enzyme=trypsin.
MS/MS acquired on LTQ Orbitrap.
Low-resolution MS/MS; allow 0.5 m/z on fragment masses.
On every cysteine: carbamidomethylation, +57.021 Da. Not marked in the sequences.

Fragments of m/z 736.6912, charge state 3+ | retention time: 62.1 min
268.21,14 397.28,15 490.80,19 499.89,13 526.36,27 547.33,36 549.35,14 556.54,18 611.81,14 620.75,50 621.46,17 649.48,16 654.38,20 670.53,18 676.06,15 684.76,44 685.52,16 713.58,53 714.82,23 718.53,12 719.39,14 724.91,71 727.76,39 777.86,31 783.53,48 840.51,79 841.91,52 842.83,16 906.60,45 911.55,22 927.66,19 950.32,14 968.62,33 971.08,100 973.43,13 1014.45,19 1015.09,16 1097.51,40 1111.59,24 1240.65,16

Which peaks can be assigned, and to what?
  268.21 y2 +SR(+6)
  397.28 y3 +E
  526.36 y4 +E
  654.38 y5 +Q
  840.51 y7 +GE
  968.62 y8 +Q
  1097.51 y9 +E
  549.35 y9 2+
  649.48 y11 2+ +SL
  670.53 b5
  911.55 b7 +LQ
  499.89 b8 2+ +S
  1111.59 b9 +L
  556.54 b9 2+
  1240.65 b10 +E
  620.75 b10 2+
  684.76 b11 2+ +Q
  777.86 b13 2+ +GE
  841.91 b14 2+ +Q
  906.60 b15 2+ +E
  971.08 b16 2+ +E
  1014.45 b17 2+ +S
  676.06 b11-H2O 2+
  713.58 y12 2+ or b12 2+
  783.53 y6 or b6

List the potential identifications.
1) HYQQLLQSLEQGEQEESR(+6) - 0.99

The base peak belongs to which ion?
m/z 971.08 corresponds to b16 2+, i.e. the first 16 residues (HYQQLLQSLEQGEQEE), charge 2+.

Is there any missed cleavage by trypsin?
Missed cleavages: none.